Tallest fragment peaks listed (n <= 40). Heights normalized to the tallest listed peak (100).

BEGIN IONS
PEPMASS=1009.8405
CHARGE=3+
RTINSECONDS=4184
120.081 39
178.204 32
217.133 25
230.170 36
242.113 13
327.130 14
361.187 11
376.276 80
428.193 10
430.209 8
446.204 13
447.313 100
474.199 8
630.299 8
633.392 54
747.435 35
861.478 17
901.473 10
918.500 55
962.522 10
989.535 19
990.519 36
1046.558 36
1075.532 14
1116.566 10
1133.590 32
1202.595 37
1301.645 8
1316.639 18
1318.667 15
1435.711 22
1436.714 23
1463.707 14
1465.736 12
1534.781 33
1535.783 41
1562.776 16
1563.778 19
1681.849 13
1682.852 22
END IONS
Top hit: SGPFGQIFRPDNFVFGQSGAGNNWAK[TMT6plex] (99%)
Elemental formula: C136[13C]4H200N37[15N]O38
Theoretical neutral mass: 3026.4990 Da
Backbone bonds with an ion: 17 of 25
Observed mass: 3026.500 Da
Marked peaks: 120.081 Imm-F | 230.170 intact tag | 242.113 b3 | 327.130 int PDN | 361.187 int NFV | 376.276 y1 | 428.193 b5-H2O | 430.209 int PFGQ | 446.204 b5 | 447.313 y2 | 474.199 int PDNF | 633.392 y3 | 747.435 y4 | 861.478 y5 | 901.473 y6-NH3 | 918.500 y6 | 962.522 a9 | 989.535 y7 | 990.519 b9 | 1046.558 y8 | 1116.566 y9-NH3 | 1133.590 y9 | 1202.595 b11 | 1301.645 y11-NH3 | 1316.639 b12 | 1318.667 y11 | 1435.711 a13 | 1436.714 a13 isotope | 1463.707 b13 | 1465.736 y12 | 1534.781 a14 | 1535.783 a14 isotope | 1562.776 b14 | 1563.778 b14 isotope

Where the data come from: The sample originates from Mus musculus. Sample conditions: run type: fraction series; material: liver; genotype: Hlcs floxed; time: 24 h fasted; tmt mix: eGFP-injected control and iCre-injected Hlcs liver knockout; fraction: 12. Proteins were subjected to digestion with trypsin. Measured on Orbitrap Fusion Lumos (HCD).